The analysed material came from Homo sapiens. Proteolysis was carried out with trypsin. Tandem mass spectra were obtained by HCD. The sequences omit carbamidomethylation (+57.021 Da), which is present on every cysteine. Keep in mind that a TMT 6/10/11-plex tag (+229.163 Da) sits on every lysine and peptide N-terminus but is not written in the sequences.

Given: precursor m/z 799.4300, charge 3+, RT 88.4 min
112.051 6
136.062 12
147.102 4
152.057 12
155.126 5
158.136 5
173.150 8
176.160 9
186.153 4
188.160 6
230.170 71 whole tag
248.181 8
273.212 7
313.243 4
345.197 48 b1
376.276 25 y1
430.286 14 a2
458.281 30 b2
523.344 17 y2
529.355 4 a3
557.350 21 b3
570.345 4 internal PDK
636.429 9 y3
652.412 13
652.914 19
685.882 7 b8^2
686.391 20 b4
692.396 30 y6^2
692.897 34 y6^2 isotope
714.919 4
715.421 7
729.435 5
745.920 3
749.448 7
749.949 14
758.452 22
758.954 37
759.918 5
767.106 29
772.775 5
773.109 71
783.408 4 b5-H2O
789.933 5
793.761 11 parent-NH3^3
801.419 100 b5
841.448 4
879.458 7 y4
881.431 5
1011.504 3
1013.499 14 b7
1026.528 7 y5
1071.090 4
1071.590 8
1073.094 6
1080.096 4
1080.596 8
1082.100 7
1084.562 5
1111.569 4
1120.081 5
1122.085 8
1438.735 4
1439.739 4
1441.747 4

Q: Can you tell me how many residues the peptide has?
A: Residue count: 13.

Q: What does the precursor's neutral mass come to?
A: It comes to 2395.268 Da, via (m/z − 1.00728) × 3.

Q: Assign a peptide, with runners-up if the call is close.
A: DIVEDPDKFY[Phospho]IFK 0.99

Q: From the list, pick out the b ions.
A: b1, b2, b3, b4, b5, b7 and b8.

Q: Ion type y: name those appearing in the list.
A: y1, y2, y3, y4, y5 and y6.

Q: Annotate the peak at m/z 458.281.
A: m/z 458.281 is b2: the first 2 residues (DI), charge 1+.